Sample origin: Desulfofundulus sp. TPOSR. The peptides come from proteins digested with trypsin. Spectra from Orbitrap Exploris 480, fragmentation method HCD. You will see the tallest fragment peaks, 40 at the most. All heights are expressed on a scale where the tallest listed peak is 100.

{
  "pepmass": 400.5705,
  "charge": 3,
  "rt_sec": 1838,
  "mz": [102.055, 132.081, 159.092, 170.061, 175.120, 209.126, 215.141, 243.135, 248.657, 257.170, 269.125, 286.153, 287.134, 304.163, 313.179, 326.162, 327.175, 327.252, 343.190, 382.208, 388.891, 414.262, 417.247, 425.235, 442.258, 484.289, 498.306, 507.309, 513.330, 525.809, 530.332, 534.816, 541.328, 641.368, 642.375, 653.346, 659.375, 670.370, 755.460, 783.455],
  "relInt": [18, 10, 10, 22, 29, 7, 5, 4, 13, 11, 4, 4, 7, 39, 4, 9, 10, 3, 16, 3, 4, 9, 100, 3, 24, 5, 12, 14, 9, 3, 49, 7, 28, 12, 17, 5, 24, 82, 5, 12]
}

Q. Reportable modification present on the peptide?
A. No modifications to list.

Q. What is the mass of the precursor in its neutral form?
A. First m/z − 1.00728, then × 3: 1198.690 Da.

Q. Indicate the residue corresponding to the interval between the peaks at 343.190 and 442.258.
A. Gap 99.068: valine (V), residue mass 99.068.

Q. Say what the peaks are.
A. 175.120 = y1 +R, 304.163 = y2 +E, 417.247 = y3 +L, 209.126 = y3^2+, 530.332 = y4 +I, 659.375 = y5 +E, 507.309 = y8^2+ +RVV, 343.190 = b2 +WR, 442.258 = b3 +V, 541.328 = b4 +V, 670.370 = b5 +E, 783.455 = b6 +I, 286.153 = y2-H2O, 287.134 = y2-NH3, 641.368 = y5-H2O, 498.306 = y8-H2O^2+, 326.162 = b2-NH3, 425.235 = b3-NH3, 653.346 = b5-NH3, 327.175 = b5-NH3^2+, 414.262 = a3, 513.330 = a4, 642.375 = a5, 755.460 = a6, 215.141 = internal EI-CO, 243.135 = internal EI, 484.289 = internal RVVE, 102.055 = Imm-E, 159.092 = Imm-W

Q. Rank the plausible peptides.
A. WRVVEILER 99%

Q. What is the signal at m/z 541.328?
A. m/z 541.328 is due to b4, that is, the first 4 residues (WRVV), charge 1+.

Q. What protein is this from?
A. Small ribosomal subunit protein uS17 (rpsQ, A0A6N7IMN7, Desulfofundulus thermobenzoicus), residues 75 to 83 (shared; other genes: 1).